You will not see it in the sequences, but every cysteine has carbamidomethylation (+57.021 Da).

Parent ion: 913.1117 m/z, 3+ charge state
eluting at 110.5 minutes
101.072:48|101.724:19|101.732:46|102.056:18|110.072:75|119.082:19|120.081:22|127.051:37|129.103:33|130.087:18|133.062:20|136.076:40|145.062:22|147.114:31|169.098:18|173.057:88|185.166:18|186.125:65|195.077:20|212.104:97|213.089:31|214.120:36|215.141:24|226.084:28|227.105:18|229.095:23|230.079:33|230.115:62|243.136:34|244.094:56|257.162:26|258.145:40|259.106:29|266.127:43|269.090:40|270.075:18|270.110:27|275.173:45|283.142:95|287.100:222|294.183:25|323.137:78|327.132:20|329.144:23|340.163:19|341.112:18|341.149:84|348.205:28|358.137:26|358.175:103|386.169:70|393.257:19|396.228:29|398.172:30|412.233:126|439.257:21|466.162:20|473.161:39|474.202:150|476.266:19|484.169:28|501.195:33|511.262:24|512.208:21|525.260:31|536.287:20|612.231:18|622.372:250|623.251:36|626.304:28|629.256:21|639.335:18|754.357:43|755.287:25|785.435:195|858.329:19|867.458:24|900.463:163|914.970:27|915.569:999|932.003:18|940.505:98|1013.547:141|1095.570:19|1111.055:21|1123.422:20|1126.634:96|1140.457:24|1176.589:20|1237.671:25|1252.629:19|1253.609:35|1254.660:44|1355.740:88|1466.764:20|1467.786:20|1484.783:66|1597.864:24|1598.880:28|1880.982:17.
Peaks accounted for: 147.114: y1, 275.173: y2, 412.233: y3, 622.372: y5, 785.435: y6, 900.463: y7, 1013.547: y8, 1126.634: y9, 1355.740: y11, 1484.783: y12, 1597.864: y13, 940.505: y16^2, 1176.589: y20^2, 173.057: b2, 287.100: b3, 386.169: b4, 501.195: b5, 629.256: b6, 858.329: b8, 1140.457: b11, 129.103: y1-H2O, 130.087: y1-NH3, 257.162: y2-H2O, 258.145: y2-NH3, 1237.671: y10-NH3, 1466.764: y12-H2O, 269.090: b3-H2O, 270.075: b3-NH3, 484.169: b5-NH3, 612.231: b6-NH3, 145.062: a2, 259.106: a3, 358.175: a4, 186.125: internal NV-CO, 212.104: internal PN, 213.089: internal DP, 214.120: internal NV, 215.141: internal LE-CO, 230.079: internal DN, 230.115: internal TQ, 243.136: internal LE, 244.094: internal DQ, 266.127: internal HQ, 283.142: internal PNA, 327.132: internal NDP, 348.205: internal PLH, 358.137: internal DQN, 396.228: internal PNAL, 398.172: internal DPNA, 476.266: internal PLHQ, 101.072: immonium Q, 102.056: immonium E, 110.072: immonium H, 136.076: immonium Y, 1598.880: y13 iso1
Putative peptide: GDNVDQNDPNALETQLIDYPLHQK [0.99]
Modifications: none; Molecular formula: C117H181N33O43; Theoretical neutral mass: 2736.2991 Da; Intensity explained: 58%; Bond coverage: 17 of 23; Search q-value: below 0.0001; Protein's organism: Candida albicans; Measured neutral mass: 2736.313 Da

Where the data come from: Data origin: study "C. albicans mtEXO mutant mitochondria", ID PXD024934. The sample material stems from Candida albicans. Experimental condition: material: isolated mitochondria; extract: FASP trypsin digest. Proteolysis was carried out with trypsin. Measured on LTQ Orbitrap Elite (HCD).